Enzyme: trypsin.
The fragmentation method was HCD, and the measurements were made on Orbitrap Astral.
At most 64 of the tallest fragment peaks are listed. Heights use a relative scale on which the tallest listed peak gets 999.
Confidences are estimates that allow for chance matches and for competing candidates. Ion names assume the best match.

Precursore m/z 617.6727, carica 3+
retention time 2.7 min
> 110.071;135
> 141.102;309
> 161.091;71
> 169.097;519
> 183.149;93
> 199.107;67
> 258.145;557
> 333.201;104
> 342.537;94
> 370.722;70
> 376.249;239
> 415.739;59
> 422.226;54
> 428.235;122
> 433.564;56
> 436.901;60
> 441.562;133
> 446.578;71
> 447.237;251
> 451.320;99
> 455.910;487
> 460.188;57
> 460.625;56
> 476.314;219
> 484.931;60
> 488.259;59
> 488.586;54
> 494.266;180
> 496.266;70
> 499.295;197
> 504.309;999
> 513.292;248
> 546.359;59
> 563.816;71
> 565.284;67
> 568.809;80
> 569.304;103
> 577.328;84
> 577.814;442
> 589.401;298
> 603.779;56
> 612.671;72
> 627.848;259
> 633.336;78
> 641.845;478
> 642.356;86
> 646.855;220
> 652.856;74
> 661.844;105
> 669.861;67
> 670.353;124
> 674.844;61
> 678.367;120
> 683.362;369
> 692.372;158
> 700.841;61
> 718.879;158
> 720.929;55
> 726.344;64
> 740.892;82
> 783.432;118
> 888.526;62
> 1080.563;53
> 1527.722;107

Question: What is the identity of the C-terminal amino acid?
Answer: Alanine, i.e. A.

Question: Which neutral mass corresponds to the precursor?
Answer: First m/z − 1.00728, then × 3: 1849.996 Da.

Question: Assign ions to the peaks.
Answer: 161.091 y2 | 258.145 y3 | 888.526 b6 | 513.292 b7(2+) | 577.814 b8(2+) | 641.845 b9(2+) | 692.372 b10(2+) | 740.892 b11(2+) | 568.809 b8-H2O(2+) | 569.304 b8-NH3(2+) | 633.336 b9-NH3(2+) | 683.362 b10-H2O(2+) | 110.071 immonium H

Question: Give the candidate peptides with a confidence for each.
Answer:
* [TMTpro]-RAEGLGHEQTPLPAA: firm

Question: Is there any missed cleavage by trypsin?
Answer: Total missed: 1 (after R1).

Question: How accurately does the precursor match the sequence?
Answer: Theoretical m/z = 617.6730, thus error = -0.4 ppm.

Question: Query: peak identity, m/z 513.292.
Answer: The annotation at m/z 513.292 is b7(2+), which stands for the first 7 residues (RAEGLGH), charge 2+.

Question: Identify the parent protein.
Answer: Microtubule-associated protein 6 (MAP6, Q96JE9), residues 250 to 264.